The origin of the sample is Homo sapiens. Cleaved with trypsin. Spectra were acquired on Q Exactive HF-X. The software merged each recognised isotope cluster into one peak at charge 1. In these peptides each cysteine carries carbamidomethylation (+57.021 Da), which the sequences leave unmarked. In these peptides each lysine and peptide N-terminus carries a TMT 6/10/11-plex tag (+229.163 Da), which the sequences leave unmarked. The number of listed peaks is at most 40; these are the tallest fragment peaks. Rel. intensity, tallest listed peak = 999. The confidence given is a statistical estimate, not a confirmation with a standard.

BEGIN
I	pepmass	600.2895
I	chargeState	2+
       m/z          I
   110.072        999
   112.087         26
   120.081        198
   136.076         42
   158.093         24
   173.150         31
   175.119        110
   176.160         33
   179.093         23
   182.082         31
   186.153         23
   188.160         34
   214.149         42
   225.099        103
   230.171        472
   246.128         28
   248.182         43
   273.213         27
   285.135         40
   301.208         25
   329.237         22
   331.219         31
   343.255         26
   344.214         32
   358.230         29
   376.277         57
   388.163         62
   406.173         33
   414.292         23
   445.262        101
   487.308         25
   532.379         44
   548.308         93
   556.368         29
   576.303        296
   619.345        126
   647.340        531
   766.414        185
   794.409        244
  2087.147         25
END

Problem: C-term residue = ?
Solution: Tyrosine [Y].

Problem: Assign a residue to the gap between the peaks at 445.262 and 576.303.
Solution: Difference 131.041, in line with methionine (M) (residue mass 131.040).

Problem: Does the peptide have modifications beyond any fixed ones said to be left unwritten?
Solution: No, nothing to report.

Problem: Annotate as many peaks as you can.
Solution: 182.08 is y1; 406.17 is y3; 331.22 is b1; 445.26 is b3; 576.30 is b4; 647.34 is b5; 794.41 is b6; 388.16 is y3-H2O; 548.31 is a4; 619.35 is a5; 766.41 is a6; 225.10 is internal HS; 285.14 is internal FH; 110.07 is imm H; 120.08 is imm F; 136.08 is imm Y; 230.17 is tag ion

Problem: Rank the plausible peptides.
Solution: TGGMAFHSY [0.99]

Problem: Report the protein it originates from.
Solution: Fatty acid synthase (FASN, P49327), residues 677 to 685.

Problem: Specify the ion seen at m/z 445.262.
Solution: m/z 445.262 is due to b3, that is, the first 3 residues (TGG), charge 1+.

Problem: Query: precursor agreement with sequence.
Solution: Taking 600.2895 as the calculated m/z, the error equals +0.1 ppm.